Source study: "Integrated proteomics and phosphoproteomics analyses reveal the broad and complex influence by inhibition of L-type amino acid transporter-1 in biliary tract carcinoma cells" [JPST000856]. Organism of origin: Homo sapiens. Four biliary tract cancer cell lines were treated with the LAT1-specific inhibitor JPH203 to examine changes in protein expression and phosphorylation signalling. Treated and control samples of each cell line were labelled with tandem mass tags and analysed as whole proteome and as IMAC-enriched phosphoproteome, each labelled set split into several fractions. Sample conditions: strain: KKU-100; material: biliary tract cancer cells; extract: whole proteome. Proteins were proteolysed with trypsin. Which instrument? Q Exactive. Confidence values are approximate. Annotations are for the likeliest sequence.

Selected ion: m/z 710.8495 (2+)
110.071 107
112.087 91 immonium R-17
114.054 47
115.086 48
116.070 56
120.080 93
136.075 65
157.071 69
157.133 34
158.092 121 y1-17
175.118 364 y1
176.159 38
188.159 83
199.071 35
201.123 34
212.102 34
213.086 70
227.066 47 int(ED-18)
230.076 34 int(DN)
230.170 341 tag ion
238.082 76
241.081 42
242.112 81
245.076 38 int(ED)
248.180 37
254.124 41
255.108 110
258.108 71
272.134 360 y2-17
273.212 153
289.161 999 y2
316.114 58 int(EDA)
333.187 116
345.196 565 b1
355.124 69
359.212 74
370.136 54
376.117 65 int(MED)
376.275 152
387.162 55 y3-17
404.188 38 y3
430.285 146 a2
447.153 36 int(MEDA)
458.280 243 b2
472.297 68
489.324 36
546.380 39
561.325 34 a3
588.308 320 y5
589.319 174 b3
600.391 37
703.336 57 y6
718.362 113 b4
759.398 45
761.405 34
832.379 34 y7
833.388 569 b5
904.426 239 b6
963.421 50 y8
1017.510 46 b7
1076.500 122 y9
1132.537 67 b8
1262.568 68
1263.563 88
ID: (tmt)-DIMEDAIDNR - 0.99
Molecular formula: C55[13C]4H98N15[15N]O22S
Theoretical neutral mass: 1419.6867 Da
Precursor mass error: -1.6 ppm
Matched intensity: 70%
Bonds covered: 9 of 9
Source protein: Syntaxin-binding protein 3 (STXBP3, O00186)
Residues: 480-489